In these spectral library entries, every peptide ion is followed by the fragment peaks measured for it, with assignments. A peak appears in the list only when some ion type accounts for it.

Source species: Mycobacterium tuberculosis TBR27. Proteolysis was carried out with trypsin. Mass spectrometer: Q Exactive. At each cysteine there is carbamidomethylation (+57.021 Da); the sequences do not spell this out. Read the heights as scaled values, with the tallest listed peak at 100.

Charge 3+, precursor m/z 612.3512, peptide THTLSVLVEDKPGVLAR
m/z=158.092 int=3 id=y1-NH3
m/z=175.119 int=21 id=y1
m/z=185.165 int=9 id=internal-VL-CO
m/z=187.107 int=6 id=internal-SV
m/z=187.144 int=14 id=internal-TL-CO
m/z=197.128 int=5 id=internal-TL-H2O
m/z=201.124 int=5 id=internal-LS
m/z=211.119 int=6 id=a2
m/z=213.160 int=11 id=internal-VL
m/z=215.139 int=15 id=internal-TL
m/z=221.103 int=8 id=b2-H2O
m/z=229.118 int=5 id=internal-VE
m/z=239.114 int=100 id=b2
m/z=244.129 int=16 id=internal-DK
m/z=246.156 int=4 id=y2
m/z=254.150 int=7 id=internal-PGV
m/z=282.182 int=8 id=internal-LSV-H2O
m/z=284.159 int=13 id=internal-TLS-H2O
m/z=300.191 int=8 id=internal-LSV
m/z=302.171 int=8 id=internal-TLS
m/z=306.695 int=17 id=y6++
m/z=322.150 int=10 id=b3-H2O
m/z=340.161 int=19 id=b3
m/z=342.211 int=3 id=y3-NH3
m/z=359.241 int=7 id=y3
m/z=367.235 int=3 id=internal-PGVL
m/z=370.742 int=9 id=y7++
m/z=401.239 int=3 id=internal-TLSV
m/z=435.236 int=6 id=b4-H2O
m/z=453.245 int=5 id=b4
m/z=458.306 int=2 id=y4
m/z=483.771 int=5 id=y9-H2O++
m/z=515.329 int=22 id=y5
m/z=522.268 int=7 id=b5-H2O
m/z=540.276 int=3 id=b5
m/z=542.313 int=6 id=y10++
m/z=578.674 int=4 id=y16+++
m/z=598.848 int=10 id=y11++
m/z=603.331 int=8 id=b11-H2O++
m/z=606.350 int=9 id=p-H2O+++
m/z=606.683 int=14 id=p-H2O+++ isotope
m/z=621.335 int=27 id=b6-H2O
m/z=639.344 int=12 id=b6
m/z=648.381 int=3 id=y12++
m/z=691.902 int=11 id=y13++
m/z=692.403 int=13 id=y13++ isotope
m/z=724.435 int=3 id=a7
m/z=734.417 int=17 id=b7-H2O
m/z=740.477 int=35 id=y7
m/z=748.449 int=7 id=y14++
m/z=752.429 int=17 id=b7
m/z=790.464 int=4 id=y15-NH3++
m/z=798.973 int=10 id=y15++
m/z=799.474 int=15 id=y15++ isotope
m/z=833.489 int=6 id=b8-H2O
m/z=851.497 int=4 id=b8
m/z=855.504 int=23 id=y8
m/z=962.536 int=4 id=b9-H2O
m/z=966.541 int=2 id=y9-H2O
m/z=984.547 int=42 id=y9
m/z=1083.613 int=23 id=y10
m/z=1196.703 int=15 id=y11
m/z=1382.811 int=6 id=y13
Certainty: confident